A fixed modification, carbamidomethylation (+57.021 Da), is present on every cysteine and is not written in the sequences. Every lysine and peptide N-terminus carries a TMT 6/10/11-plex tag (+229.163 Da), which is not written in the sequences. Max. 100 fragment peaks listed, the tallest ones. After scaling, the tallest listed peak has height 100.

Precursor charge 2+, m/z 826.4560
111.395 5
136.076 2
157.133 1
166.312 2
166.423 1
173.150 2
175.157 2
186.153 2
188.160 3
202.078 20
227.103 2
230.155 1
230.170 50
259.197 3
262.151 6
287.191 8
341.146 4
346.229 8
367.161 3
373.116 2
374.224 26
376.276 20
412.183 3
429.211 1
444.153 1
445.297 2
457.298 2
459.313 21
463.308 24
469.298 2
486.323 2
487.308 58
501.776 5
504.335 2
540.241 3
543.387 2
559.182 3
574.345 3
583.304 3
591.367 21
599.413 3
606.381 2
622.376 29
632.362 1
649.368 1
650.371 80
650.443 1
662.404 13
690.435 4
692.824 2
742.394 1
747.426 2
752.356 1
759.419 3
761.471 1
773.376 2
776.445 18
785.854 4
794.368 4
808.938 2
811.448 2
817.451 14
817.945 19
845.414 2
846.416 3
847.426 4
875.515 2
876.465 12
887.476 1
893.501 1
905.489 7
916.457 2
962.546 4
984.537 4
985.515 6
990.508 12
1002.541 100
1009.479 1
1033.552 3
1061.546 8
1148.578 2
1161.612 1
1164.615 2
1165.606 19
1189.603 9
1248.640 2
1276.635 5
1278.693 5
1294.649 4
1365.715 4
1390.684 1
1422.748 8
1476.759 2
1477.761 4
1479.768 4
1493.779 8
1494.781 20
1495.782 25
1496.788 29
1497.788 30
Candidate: GSLYPENAQSK (very strong, 99%)
Modifications: only the fixed ones; Formula: C67[13C]8H120N16[15N]2O23; Monoisotopic mass: 1650.8983 Da; Matched intensity: 72%; Backbone bonds with an ion: 10 of 10; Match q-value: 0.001; Order not shown by the fragments: none
Peak assignments:
immonium Y 136.076
internal PE 227.103
cleaved tag 230.170
a(1) 259.197
b(1) 287.191
internal PEN 341.146
a(2) 346.229
b(2) 374.224
y(1) 376.276
internal PENA 412.183
y(2)-H2O 445.297
a(3) 459.313
y(2) 463.308
b(3)-H2O 469.298
b(3) 487.308
y(7)++ 501.776
internal PENAQ 540.241
y(3)-NH3 574.345
y(8)++ 583.304
y(3) 591.367
a(4) 622.376
b(4)-H2O 632.362
b(4) 650.371
y(4) 662.404
b(5) 747.426
y(5)-NH3 759.419
y(5) 776.445
parent-H2O++ 817.451
parent-NH3++ 817.945
b(6) 876.465
y(6)-H2O 887.476
y(6) 905.489
y(7)-H2O 984.537
y(7)-NH3 985.515
b(7) 990.508
y(7) 1002.541
a(8) 1033.552
b(8) 1061.546
y(8)-NH3 1148.578
a(9) 1161.612
y(8) 1165.606
b(9) 1189.603
a(10) 1248.640
b(10) 1276.635
y(9) 1278.693
y(10) 1365.715

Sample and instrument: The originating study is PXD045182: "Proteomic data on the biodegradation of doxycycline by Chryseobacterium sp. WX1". The sample was taken from Chryseobacterium sp. P567. Experimental condition: strain: WX1; material: cells; time: 24 h; medium: doxycycline degradation medium. Cleaved with trypsin. The fragmentation method was HCD, and the measurements were made on Orbitrap Exploris 480.